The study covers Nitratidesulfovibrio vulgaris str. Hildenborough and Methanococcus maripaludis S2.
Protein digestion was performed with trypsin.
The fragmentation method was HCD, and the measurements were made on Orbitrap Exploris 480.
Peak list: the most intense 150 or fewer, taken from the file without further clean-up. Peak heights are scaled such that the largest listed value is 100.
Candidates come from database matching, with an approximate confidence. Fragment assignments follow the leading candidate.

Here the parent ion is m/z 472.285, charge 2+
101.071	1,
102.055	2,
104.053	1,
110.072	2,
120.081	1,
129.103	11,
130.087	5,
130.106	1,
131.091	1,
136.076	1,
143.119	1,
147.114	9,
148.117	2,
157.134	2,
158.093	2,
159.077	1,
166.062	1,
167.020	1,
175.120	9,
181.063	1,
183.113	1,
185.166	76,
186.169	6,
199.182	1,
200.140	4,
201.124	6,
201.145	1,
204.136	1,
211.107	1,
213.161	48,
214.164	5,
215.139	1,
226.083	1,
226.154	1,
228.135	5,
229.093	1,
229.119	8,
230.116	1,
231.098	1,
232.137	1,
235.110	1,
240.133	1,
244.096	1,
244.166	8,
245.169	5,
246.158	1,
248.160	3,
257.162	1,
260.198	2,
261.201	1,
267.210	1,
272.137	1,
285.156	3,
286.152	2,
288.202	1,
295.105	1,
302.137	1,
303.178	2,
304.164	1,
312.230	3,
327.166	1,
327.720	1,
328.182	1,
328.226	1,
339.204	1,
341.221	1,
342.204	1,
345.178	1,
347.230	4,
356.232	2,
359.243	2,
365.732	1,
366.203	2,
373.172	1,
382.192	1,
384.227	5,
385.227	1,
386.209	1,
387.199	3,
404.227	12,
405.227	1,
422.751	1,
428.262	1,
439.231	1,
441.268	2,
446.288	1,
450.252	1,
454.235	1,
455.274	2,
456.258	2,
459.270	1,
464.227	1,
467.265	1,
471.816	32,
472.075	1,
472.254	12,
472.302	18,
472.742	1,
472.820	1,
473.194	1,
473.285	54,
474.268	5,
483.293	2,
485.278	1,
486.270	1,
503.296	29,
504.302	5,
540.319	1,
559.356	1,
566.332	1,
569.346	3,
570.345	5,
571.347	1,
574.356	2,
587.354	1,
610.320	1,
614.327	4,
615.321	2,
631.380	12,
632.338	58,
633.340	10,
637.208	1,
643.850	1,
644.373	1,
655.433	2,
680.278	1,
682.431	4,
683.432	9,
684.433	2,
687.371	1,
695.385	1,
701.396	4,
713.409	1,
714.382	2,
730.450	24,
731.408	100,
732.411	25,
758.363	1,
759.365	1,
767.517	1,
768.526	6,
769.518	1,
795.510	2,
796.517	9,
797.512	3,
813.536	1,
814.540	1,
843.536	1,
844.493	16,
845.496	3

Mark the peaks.
175.120 = y1, 303.178 = y2, 404.227 = y3, 503.296 = y4, 632.338 = y5, 731.408 = y6, 844.493 = y7, 422.751 = y7^2, 213.161 = b2, 312.230 = b3, 441.268 = b4, 158.093 = y1-NH3, 286.152 = y2-NH3, 387.199 = y3-NH3, 486.270 = y4-NH3, 614.327 = y5-H2O, 714.382 = y6-NH3, 185.166 = a2, 183.113 = VT-H2O internal, 201.124 = VT internal, 211.107 = VE-H2O internal, 229.119 = VE internal, 230.116 = TQ internal, 342.204 = LVE internal, 101.071 = imm(Q), 102.055 = imm(E), 186.169 = a2+i, 214.164 = b2+i, 405.227 = y3+i, 504.302 = y4+i, 633.340 = y5+i, 732.411 = y6+i, 845.496 = y7+i

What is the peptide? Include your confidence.
VLVEVTQR
Estimated confidence: near certain
Further peaks fit a co-eluting peptide: VIVGGAVVTK, 2+, precursor 471.80. Ions: 147.114 = y1, 248.160 = y2, 347.230 = y3, 574.356 = y6, 631.380 = y7, 730.450 = y8, 843.536 = y9